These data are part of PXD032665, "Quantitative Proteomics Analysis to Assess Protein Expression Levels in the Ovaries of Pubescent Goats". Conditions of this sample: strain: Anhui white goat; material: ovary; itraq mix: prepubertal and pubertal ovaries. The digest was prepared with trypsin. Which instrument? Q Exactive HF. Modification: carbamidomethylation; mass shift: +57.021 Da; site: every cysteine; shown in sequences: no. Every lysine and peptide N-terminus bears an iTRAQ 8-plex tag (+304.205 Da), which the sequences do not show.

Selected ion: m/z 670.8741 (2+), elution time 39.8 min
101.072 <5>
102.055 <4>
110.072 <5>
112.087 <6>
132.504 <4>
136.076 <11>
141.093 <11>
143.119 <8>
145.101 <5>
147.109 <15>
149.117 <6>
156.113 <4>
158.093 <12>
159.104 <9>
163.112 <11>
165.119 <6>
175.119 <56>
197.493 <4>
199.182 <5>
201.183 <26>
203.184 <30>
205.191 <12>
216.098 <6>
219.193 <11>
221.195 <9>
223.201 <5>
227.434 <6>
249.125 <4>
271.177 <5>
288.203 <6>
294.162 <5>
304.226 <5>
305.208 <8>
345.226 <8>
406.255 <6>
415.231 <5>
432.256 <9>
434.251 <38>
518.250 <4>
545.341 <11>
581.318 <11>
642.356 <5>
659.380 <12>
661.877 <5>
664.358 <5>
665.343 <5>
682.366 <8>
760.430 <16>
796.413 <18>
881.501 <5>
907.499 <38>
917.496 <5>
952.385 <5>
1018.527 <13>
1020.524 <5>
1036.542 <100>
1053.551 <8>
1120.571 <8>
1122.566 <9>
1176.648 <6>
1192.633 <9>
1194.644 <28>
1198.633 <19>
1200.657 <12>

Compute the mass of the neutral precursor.
1339.734 Da, which is the difference m/z − 1.00728 multiplied by 2.

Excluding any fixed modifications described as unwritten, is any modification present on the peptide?
The answer is no.

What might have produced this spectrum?
EFTNLSGIR 99%

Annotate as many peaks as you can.
y1: 175.12
y2: 288.20
y3: 345.23
y4: 432.26
y5: 545.34
y6: 659.38
y7: 760.43
y8: 907.50
b1: 434.25
b2: 581.32
b3: 682.37
b4: 796.41
b7: 1053.55
y1-NH3: 158.09
y2-NH3: 271.18
y4-NH3: 415.23
y6-NH3: 642.36
b3-H2O: 664.36
parent-H2O^2: 661.88
int. TN: 216.10
int. FT: 249.13
imm E: 102.06
imm R-NH3: 112.09

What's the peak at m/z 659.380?
m/z 659.380 corresponds to y6, i.e. the last 6 residues (NLSGIR), charge 1+.